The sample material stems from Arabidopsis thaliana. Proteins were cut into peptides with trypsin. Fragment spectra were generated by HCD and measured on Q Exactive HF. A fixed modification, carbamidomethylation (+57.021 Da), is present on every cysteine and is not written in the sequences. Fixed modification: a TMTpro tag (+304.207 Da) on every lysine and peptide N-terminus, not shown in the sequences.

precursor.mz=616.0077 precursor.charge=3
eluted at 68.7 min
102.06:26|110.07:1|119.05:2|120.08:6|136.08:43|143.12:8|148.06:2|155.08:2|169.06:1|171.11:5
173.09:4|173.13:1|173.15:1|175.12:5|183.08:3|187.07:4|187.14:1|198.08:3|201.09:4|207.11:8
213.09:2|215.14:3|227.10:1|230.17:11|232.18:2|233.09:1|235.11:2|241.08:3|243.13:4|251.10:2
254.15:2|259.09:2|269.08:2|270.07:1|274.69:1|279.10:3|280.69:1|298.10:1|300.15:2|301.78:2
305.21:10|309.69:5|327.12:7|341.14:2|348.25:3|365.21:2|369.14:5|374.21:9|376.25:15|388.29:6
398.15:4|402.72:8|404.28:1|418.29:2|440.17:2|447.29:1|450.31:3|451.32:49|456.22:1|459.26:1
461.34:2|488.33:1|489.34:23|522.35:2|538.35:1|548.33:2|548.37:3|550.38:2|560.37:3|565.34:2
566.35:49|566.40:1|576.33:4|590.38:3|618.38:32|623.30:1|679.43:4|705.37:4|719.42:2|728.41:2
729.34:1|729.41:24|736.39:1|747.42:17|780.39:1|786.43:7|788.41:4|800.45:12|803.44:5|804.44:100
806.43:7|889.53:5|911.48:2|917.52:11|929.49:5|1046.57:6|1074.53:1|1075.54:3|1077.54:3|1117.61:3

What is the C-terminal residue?
It is lysine (K).

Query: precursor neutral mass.
1845.001 Da, i.e. (m/z − 1.00728) × 3.

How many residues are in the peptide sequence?
The peptide is 11 residues long.

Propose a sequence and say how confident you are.
ALEEGIEAYDK
Probability correct: 0.99

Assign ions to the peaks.
102.06  Imm-E
136.08  Imm-Y
143.12  GI-CO internal
169.06  EG-H2O internal
171.11  GI internal
173.09  EA-CO internal
183.08  EA-H2O internal
187.07  EG internal
201.09  EA internal
207.11  AY-CO internal
215.14  LE-CO internal
235.11  AY internal
241.08  EE-H2O internal
243.13  LE internal
251.10  YD-CO internal
259.09  EE internal
279.10  YD internal
300.15  EGI internal
305.21  whole tag
348.25  a1
365.21  y3++
376.25  b1
451.32  y1
461.34  a2
489.34  b2
548.33  y2-H2O
566.35  y2
590.38  a3
618.38  b3
719.42  a4
729.41  y3
747.42  b4
786.43  b5-H2O
800.45  y4
804.44  b5
889.53  a6
911.48  y5-H2O
917.52  b6
929.49  y5
1046.57  b7
1117.61  b8

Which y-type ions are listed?
y1, y2, y3, y4 and y5.

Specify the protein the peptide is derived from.
Dimethylallyl, adenosine tRNA methylthiotransferase (At1g62780, Q8VY70), residues 153 to 163 (not unique: other genes encoding it, 2).